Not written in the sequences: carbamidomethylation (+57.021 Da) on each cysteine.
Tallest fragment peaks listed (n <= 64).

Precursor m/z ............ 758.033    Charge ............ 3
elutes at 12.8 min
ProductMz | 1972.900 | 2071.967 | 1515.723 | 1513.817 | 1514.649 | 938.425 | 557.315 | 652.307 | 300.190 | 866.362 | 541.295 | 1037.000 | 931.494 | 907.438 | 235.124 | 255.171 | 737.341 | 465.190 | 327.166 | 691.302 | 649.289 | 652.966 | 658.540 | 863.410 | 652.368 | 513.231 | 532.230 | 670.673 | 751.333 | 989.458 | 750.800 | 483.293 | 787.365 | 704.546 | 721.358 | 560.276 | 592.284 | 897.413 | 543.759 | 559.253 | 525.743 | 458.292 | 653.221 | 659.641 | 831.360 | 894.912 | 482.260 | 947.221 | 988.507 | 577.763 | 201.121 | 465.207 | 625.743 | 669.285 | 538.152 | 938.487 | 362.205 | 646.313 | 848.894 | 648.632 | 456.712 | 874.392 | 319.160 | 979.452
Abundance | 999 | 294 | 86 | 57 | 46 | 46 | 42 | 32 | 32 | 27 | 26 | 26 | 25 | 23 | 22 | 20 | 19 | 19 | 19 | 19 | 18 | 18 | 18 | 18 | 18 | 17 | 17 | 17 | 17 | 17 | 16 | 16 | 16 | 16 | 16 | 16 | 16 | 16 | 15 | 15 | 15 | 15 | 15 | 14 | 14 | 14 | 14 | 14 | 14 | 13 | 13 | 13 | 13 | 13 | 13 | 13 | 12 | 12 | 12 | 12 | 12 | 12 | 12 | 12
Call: SIVPSGASTGVHEALEM[+15.9949]RDGDK (probable)
Molecular formula: C93H154N28O36S
Theoretical neutral mass: 2271.0801 Da
Intensity explained: 60%
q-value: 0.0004
Organism: Saccharomyces cerevisiae
Order not shown by the fragments: S1-I2, A7-S8, T9-E13, E16-D19, G20-K22
Ion assignments: 319.16 y(3), 866.36 y(7), 979.45 y(8), 525.74 y(9)++, 787.37 y(14)++, 894.91 y(17)++, 938.43 y(18)++, 1972.90 y(19), 2071.97 y(20), 201.12 b(2), 300.19 b(3), 541.30 b(6), 938.49 b(11)-H2O

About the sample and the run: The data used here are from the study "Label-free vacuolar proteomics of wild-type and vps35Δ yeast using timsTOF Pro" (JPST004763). The biological source of the sample is Saccharomyces cerevisiae. The protein sample was treated with trypsin for digestion. Which instrument? timsTOF Pro.